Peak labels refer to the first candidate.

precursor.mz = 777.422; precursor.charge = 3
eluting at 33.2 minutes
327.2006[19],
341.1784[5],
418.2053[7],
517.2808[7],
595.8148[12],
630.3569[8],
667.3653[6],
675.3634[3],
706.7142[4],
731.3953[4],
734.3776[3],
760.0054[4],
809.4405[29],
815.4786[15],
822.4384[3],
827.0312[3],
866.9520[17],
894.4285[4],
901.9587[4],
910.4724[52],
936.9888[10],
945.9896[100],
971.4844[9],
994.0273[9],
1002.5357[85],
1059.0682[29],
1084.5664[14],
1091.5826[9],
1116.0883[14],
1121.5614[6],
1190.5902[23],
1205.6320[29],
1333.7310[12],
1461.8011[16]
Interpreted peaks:
418.2053: y(4)
517.2808: y(5) +V
630.3569: y(6) +L
815.4786: y(8) +GK
1091.5826: y(10) +FE
1205.6320: y(11) +N
1333.7310: y(12) +K
667.3653: y(12)++
1461.8011: y(13) +Q
731.3953: y(13)++
809.4405: y(15)++ +GV
866.9520: y(16)++ +D
910.4724: y(17)++ +S
945.9896: y(18)++ +A
1002.5357: y(19)++ +L
1059.0682: y(20)++ +I
1116.0883: y(21)++ +N
327.2006: b(3) +VNI
901.9587: y(17)-NH3++
936.9888: y(18)-H2O++
994.0273: y(19)-NH3++
Likeliest peptide: VNILASDGVQKNFEGKLVGADR - confident
Monoisotopic mass: 2329.2390 Da
Matched intensity: 84%
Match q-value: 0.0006
Neutral mass: 2329.244 Da

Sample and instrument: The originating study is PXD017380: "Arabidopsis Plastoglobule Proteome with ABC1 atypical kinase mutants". The origin of the sample is Arabidopsis thaliana. Recorded for this sample: strain: Col-0; time: 2.5 weeks growth; medium: soil, 16 hour photoperiod. The digesting enzyme was trypsin. MS/MS acquired on Q Exactive.